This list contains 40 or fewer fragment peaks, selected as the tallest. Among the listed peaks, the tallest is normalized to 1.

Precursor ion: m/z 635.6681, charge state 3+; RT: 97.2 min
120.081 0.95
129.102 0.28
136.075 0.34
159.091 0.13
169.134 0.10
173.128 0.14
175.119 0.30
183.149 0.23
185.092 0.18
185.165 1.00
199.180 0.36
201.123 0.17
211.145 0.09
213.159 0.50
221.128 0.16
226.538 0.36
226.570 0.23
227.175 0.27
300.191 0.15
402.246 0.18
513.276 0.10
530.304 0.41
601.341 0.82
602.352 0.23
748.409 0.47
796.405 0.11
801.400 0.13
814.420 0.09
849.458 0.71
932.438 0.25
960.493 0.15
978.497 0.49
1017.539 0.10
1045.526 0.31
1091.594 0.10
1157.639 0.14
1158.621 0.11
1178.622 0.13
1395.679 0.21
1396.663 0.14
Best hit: VISPIGC[Carbamidomethyl]SLETFAQNLR, 99%
Modifications: carbamidomethylation on C7
Error: -0.1 ppm
Matched intensity: 68%
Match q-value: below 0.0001
Organism: Fervidobacterium pennivorans
Neutral mass: 1903.982 Da
Cleavage: one end was not made by the enzyme
Ion assignments: a2 185.165, imm F 120.081, y5 601.341, y7 849.458, b2 213.159, y8 978.497, y6 748.409, y4 530.304, y1 175.119, PI-CO internal 183.149, y12 1395.679, y3 402.246, SP internal 185.092, IS internal 201.123, y8-H2O 960.493, b3 300.191, IS-CO internal 173.128, y10 1178.622, b8-H2O 796.405, y4-NH3 513.276, y9 1091.594, b8 814.420, PI internal 211.145

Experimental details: Sample: Fervidobacterium pennivorans DSM 9078. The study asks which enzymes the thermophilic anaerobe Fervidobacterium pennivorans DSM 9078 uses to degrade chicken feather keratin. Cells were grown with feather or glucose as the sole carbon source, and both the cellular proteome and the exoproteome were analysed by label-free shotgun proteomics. The sample: strain: DSM 9078; genome: CP003260. Digested with trypsin. The spectra were recorded on Orbitrap Exploris 480.